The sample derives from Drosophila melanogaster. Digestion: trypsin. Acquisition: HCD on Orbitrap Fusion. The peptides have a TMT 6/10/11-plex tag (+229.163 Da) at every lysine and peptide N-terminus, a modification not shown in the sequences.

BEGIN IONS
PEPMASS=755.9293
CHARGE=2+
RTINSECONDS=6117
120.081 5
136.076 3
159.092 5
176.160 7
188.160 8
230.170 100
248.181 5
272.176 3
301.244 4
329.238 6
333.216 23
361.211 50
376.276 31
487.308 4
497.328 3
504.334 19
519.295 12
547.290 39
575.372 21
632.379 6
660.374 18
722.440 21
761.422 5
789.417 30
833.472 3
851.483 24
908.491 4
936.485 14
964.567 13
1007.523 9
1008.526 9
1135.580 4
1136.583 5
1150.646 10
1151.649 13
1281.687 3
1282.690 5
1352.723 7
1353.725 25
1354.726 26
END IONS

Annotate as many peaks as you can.
230.170 (intact tag) | 361.211 (b1) | 547.290 (b2) | 376.276 (y1) | 789.417 (b4) | 851.483 (y5) | 333.216 (a1) | 575.372 (y3) | 722.440 (y4) | 504.334 (y2) | 660.374 (b3) | 936.485 (b5) | 1151.649 (y7 iso1) | 964.567 (y6) | 519.295 (a2) | 1150.646 (y7) | 1008.526 (b6 iso1) | 1007.523 (b6) | 632.379 (a3) | 159.092 (W immonium) | 1136.583 (b7 iso1) | 761.422 (a4) | 120.081 (F immonium) | 908.491 (a5) | 487.308 (y2-NH3) | 1135.580 (b7) | 833.472 (y5-H2O)

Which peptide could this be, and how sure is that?
MWIEFAQK (firm, 99%)

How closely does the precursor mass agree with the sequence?
Taking 755.9283 as the calculated m/z, the error equals +1.4 ppm.

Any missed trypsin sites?
No, none.